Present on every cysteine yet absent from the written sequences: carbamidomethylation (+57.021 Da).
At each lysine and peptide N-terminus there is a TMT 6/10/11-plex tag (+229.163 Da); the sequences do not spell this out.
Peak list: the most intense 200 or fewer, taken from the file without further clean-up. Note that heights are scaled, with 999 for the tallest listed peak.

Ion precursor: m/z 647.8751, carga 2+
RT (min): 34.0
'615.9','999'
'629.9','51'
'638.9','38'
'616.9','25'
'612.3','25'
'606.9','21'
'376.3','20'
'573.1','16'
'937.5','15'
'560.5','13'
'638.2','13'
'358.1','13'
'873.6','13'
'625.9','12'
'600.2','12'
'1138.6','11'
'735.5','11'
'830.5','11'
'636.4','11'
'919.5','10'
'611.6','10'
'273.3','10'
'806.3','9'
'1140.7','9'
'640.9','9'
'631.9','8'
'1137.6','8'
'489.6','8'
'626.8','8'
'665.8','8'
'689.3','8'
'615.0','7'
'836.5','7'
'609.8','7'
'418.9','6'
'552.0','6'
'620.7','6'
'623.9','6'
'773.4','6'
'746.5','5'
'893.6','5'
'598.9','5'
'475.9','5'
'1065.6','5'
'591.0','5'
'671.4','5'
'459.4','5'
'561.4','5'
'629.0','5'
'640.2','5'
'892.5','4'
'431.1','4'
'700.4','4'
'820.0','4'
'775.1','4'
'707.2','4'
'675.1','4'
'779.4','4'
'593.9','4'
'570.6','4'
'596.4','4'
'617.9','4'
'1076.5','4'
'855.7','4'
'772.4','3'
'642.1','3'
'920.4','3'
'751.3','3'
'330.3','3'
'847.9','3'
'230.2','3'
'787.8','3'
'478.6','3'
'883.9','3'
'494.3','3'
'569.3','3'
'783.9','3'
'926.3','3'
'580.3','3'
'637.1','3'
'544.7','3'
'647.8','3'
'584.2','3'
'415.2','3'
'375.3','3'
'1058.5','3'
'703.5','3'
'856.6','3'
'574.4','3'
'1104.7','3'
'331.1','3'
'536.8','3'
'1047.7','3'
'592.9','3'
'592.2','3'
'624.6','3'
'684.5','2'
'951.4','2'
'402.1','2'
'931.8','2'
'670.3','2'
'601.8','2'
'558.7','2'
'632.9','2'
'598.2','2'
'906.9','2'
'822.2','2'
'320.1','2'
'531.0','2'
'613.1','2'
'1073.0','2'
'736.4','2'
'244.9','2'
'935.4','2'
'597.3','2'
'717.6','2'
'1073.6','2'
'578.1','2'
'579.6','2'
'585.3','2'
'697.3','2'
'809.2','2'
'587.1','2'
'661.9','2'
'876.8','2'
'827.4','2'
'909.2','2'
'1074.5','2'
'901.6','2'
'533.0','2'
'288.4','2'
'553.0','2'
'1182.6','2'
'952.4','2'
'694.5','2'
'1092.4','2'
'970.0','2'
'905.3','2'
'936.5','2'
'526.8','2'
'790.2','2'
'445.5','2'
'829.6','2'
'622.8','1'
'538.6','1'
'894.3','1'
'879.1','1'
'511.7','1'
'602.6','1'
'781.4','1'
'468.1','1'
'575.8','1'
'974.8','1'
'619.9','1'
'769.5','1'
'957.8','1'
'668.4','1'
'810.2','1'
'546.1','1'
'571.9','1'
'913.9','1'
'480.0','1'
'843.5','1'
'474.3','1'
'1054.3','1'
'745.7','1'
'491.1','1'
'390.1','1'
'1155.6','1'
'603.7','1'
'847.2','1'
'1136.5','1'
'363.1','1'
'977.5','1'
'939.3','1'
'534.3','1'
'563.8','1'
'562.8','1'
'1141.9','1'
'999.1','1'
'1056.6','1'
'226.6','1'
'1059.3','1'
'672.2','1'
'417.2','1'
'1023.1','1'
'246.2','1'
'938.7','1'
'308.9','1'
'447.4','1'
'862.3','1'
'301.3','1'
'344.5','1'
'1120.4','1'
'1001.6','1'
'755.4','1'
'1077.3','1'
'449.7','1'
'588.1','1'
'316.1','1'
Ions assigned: {"376.3": "y1 +K", "638.9": "parent-H2O++"}
Likeliest peptide: QTM(ox)EALK - 90%
Precursor mass error: -0.9 ppm
Cleavages seen: 1 of 6
Source protein: Citron Rho-interacting kinase (CIT, O14578)

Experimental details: The biological source of the sample is Homo sapiens. The proteins had been digested by trypsin. Fragment spectra were generated by CID and measured on Orbitrap Fusion Lumos. Fragment masses are of low resolution, good to about 0.5 m/z.